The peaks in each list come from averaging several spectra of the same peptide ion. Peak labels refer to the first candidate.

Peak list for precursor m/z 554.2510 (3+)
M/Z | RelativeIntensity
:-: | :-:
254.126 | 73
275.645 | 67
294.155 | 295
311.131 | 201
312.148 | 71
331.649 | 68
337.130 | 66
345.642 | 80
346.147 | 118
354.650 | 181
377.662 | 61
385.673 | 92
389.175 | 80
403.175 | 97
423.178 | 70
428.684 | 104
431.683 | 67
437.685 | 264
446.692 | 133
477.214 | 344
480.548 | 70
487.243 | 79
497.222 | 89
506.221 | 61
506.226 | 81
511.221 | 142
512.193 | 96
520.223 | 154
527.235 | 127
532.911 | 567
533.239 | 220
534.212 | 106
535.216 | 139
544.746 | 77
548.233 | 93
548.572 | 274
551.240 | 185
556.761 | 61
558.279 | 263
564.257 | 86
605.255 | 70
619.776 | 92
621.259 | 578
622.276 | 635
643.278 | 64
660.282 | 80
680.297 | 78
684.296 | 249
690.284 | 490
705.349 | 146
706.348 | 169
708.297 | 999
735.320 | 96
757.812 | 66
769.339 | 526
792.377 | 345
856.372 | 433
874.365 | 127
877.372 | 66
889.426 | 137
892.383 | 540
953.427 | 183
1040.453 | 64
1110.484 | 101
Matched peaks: y3 423.178; y4 551.240; y5 622.276; y6 769.339; y7 856.372; y7²⁺ 428.684; y8 953.427; y8²⁺ 477.214; y9 1040.453; b2 294.155; b4 506.226; b5 621.259; b5²⁺ 311.131; b6 708.297; b6²⁺ 354.650; b7²⁺ 403.175; b8 892.383; b8²⁺ 446.692; b9²⁺ 520.223; b10 1110.484; b11²⁺ 619.776; b12²⁺ 684.296; b13²⁺ 757.812; y4-CH4SO 487.243; y4-H2O 533.239; y4-NH3 534.212; y5-CH4SO 558.279; y5-NH3 605.255; y6-CH4SO 705.349; y7-CH4SO 792.377; y8-CH4SO 889.426; b6-H2O 690.284; b6-H2O²⁺ 345.642; b6-NH3²⁺ 346.147; b8-H2O 874.365; b8-H2O²⁺ 437.685; b9-H2O²⁺ 511.221; a6 680.297; precursor-CH4SO³⁺ 532.911; precursor-H2O³⁺ 548.233; precursor-NH3³⁺ 548.572; internal PDDSP 512.193; internal PSFAQE 660.282
Candidate: HRPDDSPSFAQEM[Oxidation]K
Assignment confidence: 0.99
Modified residues: oxidation on M13
Chemical formula: C69H105N21O25S
Monoisotopic mass: 1659.7311 Da

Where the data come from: The sample derives from Zea mays. The peptide ions were fragmented by CID.